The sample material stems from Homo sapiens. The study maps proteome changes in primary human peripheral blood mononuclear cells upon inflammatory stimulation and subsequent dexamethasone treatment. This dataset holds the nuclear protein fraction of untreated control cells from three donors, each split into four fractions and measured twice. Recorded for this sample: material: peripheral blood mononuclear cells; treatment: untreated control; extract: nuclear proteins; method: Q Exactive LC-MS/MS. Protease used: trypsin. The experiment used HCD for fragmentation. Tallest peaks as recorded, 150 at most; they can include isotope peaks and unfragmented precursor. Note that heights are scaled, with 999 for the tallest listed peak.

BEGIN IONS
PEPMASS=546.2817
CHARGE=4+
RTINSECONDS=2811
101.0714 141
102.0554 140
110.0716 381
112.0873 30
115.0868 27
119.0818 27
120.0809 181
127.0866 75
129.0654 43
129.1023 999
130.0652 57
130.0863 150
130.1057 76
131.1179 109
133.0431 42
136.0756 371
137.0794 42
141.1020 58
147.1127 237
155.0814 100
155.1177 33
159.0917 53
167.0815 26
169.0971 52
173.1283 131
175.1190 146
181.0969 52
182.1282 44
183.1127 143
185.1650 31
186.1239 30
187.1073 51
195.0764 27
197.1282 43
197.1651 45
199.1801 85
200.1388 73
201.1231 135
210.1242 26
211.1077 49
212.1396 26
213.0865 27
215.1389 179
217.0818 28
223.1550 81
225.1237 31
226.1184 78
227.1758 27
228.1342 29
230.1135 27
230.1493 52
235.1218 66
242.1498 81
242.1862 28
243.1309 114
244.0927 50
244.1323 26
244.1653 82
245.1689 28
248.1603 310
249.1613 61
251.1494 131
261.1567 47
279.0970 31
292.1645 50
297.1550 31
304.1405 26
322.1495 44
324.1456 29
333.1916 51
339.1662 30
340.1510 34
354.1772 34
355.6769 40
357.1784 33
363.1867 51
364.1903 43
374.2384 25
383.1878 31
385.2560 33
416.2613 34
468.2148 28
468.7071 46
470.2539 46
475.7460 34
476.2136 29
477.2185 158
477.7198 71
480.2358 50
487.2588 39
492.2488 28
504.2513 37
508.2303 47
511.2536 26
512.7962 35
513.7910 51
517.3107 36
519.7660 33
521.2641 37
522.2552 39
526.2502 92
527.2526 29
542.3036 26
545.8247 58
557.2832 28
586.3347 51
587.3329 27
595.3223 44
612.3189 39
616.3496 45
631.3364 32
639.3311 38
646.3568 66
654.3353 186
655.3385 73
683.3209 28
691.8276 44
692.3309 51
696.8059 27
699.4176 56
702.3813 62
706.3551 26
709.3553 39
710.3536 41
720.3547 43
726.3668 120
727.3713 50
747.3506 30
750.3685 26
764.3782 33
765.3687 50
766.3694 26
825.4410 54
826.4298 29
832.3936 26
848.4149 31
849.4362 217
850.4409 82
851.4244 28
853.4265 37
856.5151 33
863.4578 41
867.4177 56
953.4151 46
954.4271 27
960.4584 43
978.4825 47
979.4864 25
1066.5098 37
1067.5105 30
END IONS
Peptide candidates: {"HLKTDDQDIYKVSIYDTK": "99%"}
PTMs: none
Molecular formula: C97H152N24O33
Calculated monoisotopic mass: 2181.0954 Da
Explained intensity: 41%
Backbone bonds with an ion: 13 of 17
Source protein: T-cell surface antigen CD2 (CD2, P06729)
Precursor neutral mass: 2181.098 Da
Order not shown by the fragments: H1-L2, T4-D5, Q7-D8, Y10-K11
Marked peaks: 101.0714: imm(Q), 110.0716: imm(H), 127.0866: b3+++, 129.1023: y1-H2O, 130.0863: y1-NH3, 130.1057: y1-H2O iso1, 136.0756: imm(Y), 137.0794: imm(Y) iso1, 147.1127: y1, 223.1550: a2, 230.1493: y2-H2O, 248.1603: y2, 249.1613: y2 iso1, 251.1494: b2, 355.6769: b6++, 357.1784: QDI internal, 363.1867: y3, 468.2148: b8-H2O++, 468.7071: b8-NH3++, 477.2185: b8++, 477.7198: b8++ iso1, 526.2502: y4, 527.2526: y4 iso1, 595.3223: b5, 639.3311: y5, 692.3309: b6-H2O, 710.3536: b6, 720.3547: b12-NH3++, 726.3668: y6, 727.3713: y6 iso1, 825.4410: y7, 1066.5098: b9, 1067.5105: b9 iso1